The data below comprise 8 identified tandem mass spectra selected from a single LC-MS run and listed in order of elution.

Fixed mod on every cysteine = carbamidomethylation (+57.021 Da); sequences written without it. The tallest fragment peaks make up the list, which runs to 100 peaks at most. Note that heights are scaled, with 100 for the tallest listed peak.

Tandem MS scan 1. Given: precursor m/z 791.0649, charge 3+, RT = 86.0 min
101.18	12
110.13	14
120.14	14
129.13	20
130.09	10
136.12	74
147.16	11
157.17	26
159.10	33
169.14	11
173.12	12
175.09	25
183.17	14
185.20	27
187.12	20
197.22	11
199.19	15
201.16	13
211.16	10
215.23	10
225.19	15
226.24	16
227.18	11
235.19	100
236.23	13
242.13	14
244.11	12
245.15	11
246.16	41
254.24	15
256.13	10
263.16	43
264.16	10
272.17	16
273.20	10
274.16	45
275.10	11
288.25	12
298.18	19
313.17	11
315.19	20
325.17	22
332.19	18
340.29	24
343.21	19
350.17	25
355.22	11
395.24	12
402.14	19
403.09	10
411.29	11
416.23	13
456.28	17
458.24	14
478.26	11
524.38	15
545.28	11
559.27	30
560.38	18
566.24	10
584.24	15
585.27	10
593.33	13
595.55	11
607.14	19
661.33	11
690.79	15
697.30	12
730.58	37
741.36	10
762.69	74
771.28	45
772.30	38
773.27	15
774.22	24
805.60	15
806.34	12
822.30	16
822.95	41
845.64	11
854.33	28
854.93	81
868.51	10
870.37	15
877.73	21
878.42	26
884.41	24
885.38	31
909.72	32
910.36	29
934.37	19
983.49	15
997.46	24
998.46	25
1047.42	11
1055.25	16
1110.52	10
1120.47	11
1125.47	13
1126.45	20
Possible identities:
1. YVSWQPSPLEHIEM(+15.99)LEQLR	0.99
Peaks accounted for: 235.19 = a2, 854.93 = y14++, 136.12 = imm Y, 762.69 = y12++, 263.16 = b2, 159.10 = imm W, 350.17 = b3, 175.09 = y1, 934.37 = y7, 332.19 = b3-H2O, 1055.25 = y17++, 110.13 = imm H, 416.23 = y3, 288.25 = y2, 1047.42 = y8, 545.28 = y4

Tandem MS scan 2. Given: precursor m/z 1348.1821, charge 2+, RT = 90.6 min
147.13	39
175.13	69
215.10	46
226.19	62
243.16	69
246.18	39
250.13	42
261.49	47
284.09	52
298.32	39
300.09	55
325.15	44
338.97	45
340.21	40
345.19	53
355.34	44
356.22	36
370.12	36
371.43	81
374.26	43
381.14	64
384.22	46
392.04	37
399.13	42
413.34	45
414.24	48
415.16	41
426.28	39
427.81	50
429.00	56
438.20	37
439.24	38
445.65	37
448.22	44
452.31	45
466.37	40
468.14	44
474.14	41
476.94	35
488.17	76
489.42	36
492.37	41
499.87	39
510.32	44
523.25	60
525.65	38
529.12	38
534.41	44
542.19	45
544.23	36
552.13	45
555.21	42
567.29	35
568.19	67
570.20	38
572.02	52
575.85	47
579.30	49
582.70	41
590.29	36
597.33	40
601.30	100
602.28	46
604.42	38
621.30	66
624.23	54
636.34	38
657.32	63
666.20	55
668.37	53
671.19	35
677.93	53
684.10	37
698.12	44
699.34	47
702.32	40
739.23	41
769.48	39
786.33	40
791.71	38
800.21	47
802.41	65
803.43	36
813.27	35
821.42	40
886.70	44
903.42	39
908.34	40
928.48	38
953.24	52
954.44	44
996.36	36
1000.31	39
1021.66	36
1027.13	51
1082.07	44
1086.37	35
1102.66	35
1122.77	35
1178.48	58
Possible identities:
1. MVQELQTLLEHHAPDSMVLAASFK	0.90
Peaks accounted for: 601.30 = b5, 488.17 = b4, 381.14 = y3, 523.25 = y5, 602.28 = b5 M+1, 452.31 = y4, 147.13 = y1, 636.34 = y6

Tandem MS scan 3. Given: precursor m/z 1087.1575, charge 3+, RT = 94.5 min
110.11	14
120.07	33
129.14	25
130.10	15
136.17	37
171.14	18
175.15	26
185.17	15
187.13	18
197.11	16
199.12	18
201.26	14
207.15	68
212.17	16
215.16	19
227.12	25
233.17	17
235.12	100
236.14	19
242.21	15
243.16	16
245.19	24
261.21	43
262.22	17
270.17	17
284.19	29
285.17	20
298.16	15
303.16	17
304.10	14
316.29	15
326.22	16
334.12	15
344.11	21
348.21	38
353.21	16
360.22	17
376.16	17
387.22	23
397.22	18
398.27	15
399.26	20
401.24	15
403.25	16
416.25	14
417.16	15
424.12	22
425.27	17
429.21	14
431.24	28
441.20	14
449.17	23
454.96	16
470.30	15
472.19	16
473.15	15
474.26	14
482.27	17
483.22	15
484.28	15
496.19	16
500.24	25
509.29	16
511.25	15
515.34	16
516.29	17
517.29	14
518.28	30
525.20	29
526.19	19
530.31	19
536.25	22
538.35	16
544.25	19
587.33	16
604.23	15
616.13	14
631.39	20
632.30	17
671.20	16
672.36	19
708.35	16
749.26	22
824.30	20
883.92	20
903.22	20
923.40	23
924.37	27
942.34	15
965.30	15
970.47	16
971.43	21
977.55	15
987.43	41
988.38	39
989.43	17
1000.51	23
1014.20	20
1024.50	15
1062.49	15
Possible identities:
1. SFLTSLGYGFEGDM(+15.99)LTIDDGHPAM(+15.99)FTYNK	0.90
Peaks accounted for: 235.12 = b2, 207.15 = a2, 261.21 = y2, 987.43 = y8, 348.21 = b3, 136.17 = imm Y, 120.07 = imm F, 518.28 = b5-H2O, 525.20 = y4, 431.24 = b4-H2O, 449.17 = b4, 424.12 = y3, 536.25 = b5, 672.36 = y5, 243.16 = y2-H2O, 110.11 = imm H

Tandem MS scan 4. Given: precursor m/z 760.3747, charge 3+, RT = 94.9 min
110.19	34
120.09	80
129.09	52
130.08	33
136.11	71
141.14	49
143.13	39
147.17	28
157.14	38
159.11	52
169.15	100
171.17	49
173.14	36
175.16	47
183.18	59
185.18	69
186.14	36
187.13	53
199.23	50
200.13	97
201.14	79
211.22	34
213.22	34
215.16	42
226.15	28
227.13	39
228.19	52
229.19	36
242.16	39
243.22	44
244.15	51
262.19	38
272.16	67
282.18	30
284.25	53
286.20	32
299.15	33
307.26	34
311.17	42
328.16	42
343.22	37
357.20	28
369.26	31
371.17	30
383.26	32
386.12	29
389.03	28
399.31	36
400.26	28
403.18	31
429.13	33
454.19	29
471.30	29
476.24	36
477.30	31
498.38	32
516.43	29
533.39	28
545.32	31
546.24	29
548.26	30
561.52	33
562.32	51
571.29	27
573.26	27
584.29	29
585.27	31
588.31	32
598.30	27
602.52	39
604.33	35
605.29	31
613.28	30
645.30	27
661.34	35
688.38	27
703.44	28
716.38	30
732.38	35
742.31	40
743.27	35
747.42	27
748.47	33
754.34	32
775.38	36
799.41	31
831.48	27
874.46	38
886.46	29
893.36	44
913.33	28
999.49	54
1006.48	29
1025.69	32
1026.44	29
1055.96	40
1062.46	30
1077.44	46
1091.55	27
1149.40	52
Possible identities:
1. VANEAQYQQAVALAFEFDHK	0.99
Peaks accounted for: 120.09 = imm F, 136.11 = imm Y, 284.25 = y2, 171.17 = b2, 1077.44 = y9, 893.36 = y7, 143.13 = a2, 399.31 = y3, 110.19 = imm H, 613.28 = b6, 886.46 = b8-H2O, 1006.48 = y8, 386.12 = a4, 147.17 = y1, 688.38 = y12++

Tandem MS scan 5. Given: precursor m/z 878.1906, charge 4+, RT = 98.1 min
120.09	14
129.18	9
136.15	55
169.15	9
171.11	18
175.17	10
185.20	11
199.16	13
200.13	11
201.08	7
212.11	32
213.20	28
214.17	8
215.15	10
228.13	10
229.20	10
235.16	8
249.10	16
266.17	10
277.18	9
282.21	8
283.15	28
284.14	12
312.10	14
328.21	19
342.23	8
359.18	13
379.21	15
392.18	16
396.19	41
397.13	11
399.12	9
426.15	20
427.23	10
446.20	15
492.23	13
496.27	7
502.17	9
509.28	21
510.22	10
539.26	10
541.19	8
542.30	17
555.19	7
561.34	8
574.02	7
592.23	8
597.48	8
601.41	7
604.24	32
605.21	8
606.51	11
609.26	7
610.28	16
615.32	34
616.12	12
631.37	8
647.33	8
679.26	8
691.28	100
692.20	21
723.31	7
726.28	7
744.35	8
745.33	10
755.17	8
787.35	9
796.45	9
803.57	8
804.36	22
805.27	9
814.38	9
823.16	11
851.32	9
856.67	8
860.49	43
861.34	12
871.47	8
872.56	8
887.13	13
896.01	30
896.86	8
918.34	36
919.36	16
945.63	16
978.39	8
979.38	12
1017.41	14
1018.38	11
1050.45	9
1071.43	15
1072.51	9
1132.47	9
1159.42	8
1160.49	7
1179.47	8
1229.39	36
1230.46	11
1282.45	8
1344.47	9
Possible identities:
1. NPALITMFDRPTFSAGAVYIDPDVNISGTSPSR	0.99
Peaks accounted for: 691.28 = y7, 136.15 = imm Y, 860.49 = y16++ or b16++, 396.19 = b4, 918.34 = y9, 1229.39 = y12, 615.32 = y12++, 212.11 = b2, 604.24 = y6, 896.01 = y17++ or b17++, 283.15 = b3, 804.36 = y8, 509.28 = b5, 692.20 = y7 M+1, 610.28 = b6, 919.36 = y9 M+1, 945.63 = b18++, 446.20 = y4, 1017.41 = y10, 120.09 = imm F, 887.13 = b17-H2O++ or y17-H2O++, 359.18 = y3, 492.23 = b5-NH3, 397.13 = b4 M+1, 1230.46 = y12 M+1, 1018.38 = y10 M+1, 175.17 = y1, 1344.47 = y13 or b25-H2O++, 805.27 = y8 M+1, 796.45 = b14++, 1132.47 = y11, 871.47 = b8-NH3, 679.26 = b12++, 605.21 = y6 M+1, 723.31 = b7-H2O

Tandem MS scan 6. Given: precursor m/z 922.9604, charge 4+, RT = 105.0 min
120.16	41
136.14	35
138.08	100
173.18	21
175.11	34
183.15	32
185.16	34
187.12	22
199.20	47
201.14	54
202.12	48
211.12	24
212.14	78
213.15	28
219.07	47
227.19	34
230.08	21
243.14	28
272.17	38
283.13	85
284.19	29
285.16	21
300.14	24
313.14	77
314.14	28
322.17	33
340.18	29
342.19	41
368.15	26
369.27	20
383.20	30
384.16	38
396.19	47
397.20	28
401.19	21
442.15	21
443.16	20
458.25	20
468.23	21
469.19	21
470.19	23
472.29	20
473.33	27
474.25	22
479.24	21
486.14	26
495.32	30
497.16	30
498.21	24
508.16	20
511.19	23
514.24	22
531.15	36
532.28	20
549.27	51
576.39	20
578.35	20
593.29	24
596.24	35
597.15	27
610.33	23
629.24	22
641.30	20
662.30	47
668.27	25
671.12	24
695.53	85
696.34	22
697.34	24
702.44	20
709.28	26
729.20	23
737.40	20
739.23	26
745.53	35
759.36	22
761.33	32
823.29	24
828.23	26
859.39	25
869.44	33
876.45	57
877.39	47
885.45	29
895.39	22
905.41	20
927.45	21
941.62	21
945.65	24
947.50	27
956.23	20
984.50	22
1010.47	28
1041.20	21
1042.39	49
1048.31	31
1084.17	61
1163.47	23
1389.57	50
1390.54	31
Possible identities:
1. AM(+15.99)PNTPSLVNAGM(+15.99)TSVTPNALVTPEDTADVLNIFR	0.90
Peaks accounted for: 695.53 = y12++, 876.45 = y7, 549.27 = y4, 1389.57 = y12, 662.30 = y5, 219.07 = b2, 120.16 = imm F, 531.15 = b5, 175.11 = y1, 322.17 = y2, 761.33 = y6, 1390.54 = y12 M+1, 947.50 = y8, 828.23 = b8, 859.39 = y7-NH3, 697.34 = b7-H2O, 1163.47 = y10, 927.45 = b9

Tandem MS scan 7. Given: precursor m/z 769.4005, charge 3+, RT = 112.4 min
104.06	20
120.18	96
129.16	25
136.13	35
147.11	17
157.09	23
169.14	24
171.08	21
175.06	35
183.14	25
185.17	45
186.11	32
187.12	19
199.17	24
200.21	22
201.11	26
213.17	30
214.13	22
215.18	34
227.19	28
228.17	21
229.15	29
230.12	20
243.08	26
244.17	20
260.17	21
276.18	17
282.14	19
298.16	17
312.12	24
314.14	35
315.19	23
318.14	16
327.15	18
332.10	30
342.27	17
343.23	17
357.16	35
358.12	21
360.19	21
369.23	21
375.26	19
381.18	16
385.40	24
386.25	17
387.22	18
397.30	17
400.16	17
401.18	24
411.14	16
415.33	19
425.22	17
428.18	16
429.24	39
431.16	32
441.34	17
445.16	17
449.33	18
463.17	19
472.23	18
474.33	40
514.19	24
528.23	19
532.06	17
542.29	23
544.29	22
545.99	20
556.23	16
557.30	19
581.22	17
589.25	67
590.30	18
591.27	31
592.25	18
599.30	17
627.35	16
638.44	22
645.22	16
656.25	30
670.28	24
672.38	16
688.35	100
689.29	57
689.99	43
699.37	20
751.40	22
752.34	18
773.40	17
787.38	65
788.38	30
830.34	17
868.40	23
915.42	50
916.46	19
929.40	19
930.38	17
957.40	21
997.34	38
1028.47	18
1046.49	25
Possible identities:
1. IDMALTQGVPSFMQVVDVVTR	0.99
Peaks accounted for: 688.35 = y6, 120.18 = imm F, 589.25 = y5, 787.38 = y7, 915.42 = y8, 474.33 = y4, 175.06 = y1, 431.16 = b4, 332.10 = a3, 788.38 = y7 M+1, 229.15 = b2, 201.11 = a2, 1046.49 = y9, 157.09 = y1-H2O, 544.29 = b5, 360.19 = b3, 104.06 = imm M, 929.40 = b9, 375.26 = y3, 916.46 = y8 M+1, 557.30 = b11++, 590.30 = y5 M+1, 1028.47 = y9-H2O, 773.40 = b7, 830.34 = b8, 276.18 = y2, 645.22 = b6

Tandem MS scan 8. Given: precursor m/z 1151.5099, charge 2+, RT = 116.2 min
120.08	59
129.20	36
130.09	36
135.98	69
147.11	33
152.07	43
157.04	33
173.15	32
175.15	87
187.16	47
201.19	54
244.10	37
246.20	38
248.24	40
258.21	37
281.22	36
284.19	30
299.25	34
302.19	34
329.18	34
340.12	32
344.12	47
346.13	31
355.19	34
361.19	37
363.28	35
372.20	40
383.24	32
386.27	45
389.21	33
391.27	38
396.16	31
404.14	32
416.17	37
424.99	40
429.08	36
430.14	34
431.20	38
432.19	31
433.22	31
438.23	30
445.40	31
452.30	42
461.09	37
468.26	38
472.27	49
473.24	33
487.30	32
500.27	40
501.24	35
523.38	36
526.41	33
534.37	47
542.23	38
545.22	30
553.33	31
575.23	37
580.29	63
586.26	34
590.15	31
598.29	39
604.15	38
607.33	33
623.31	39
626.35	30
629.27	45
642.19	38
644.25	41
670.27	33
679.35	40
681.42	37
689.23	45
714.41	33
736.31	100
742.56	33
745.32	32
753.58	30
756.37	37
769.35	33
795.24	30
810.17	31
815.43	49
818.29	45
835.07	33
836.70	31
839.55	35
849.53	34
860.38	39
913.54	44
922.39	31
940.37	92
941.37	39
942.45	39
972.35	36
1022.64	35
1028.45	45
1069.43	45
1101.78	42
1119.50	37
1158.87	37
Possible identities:
1. AEGQADAAMEDGDTLIFMNFR	0.90
Peaks accounted for: 940.37 = y7, 175.15 = y1, 120.08 = imm F, 201.19 = b2, 386.27 = b4, 941.37 = y7 M+1, 258.21 = b3, 714.41 = y5 or b8, 173.15 = a2

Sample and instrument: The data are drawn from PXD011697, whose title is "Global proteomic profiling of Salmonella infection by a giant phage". Species sampled: Salmonella phage SPN3US. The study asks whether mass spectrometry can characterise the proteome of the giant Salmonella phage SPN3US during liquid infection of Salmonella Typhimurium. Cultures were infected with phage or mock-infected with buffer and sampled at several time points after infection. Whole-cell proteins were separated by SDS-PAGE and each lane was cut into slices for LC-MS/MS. Recorded for this sample: material: cells; medium: M9CA medium with glucose. The digest was prepared with trypsin. Analysis was carried out on Orbitrap Fusion Lumos. MS2 resolution: low (0.5 m/z tolerance).